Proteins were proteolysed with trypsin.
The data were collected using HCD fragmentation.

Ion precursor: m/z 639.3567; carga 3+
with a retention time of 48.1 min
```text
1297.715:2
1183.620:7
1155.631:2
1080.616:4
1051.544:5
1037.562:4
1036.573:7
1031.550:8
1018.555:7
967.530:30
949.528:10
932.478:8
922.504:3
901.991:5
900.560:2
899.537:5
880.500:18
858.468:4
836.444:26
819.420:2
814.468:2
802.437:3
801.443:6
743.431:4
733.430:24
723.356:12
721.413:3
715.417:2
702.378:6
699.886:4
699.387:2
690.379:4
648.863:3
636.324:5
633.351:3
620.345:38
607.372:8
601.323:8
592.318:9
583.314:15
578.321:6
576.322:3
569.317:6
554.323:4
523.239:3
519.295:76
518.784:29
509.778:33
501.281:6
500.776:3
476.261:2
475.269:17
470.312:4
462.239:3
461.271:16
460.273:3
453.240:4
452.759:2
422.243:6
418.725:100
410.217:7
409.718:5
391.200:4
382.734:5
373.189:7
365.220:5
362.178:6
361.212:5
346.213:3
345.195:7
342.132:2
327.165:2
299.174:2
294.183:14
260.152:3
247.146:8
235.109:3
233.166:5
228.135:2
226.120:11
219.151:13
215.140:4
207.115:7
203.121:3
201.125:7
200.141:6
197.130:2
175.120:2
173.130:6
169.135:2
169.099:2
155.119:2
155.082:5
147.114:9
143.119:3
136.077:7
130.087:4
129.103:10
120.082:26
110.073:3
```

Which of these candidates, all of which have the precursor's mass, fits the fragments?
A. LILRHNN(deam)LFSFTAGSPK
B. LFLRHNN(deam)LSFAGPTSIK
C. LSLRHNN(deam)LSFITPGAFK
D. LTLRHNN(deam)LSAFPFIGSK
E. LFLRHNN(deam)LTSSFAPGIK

The answer is C.

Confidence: 99%
Fragment annotation: 110.073 Imm-H; 120.082 Imm-F; 129.103 y1-H2O; 130.087 y1-NH3; 147.114 y1; 155.082 PG internal; 173.130 a2; 197.130 IT-H2O internal; 201.125 b2; 207.115 SF-CO internal; 215.140 IT internal; 226.120 PGA internal; 235.109 SF internal; 260.152 y5++; 294.183 y2; 361.212 b6++; 365.220 y3; 373.189 PGAF internal; 409.718 b7-H2O++; 418.725 b7++; 422.243 y4; 470.312 b4; 475.269 b8++; 509.778 b9-H2O++; 518.784 b9++; 519.295 y5; 523.239 RHNN(deam) internal; 583.314 b10-H2O++; 592.318 b10++; 607.372 b5; 620.345 y6; 633.351 prec-H2O+++; 648.863 b11++; 690.379 b12-H2O++; 699.387 b12++; 715.417 y7-H2O; 721.413 b6; 733.430 y7; 819.420 b7-NH3; 836.444 b7; 858.468 y15++; 880.500 y8; 901.991 y16++; 949.528 b8; 967.530 y9; 1018.555 b9-H2O; 1080.616 y10; 1155.631 a10; 1183.620 b10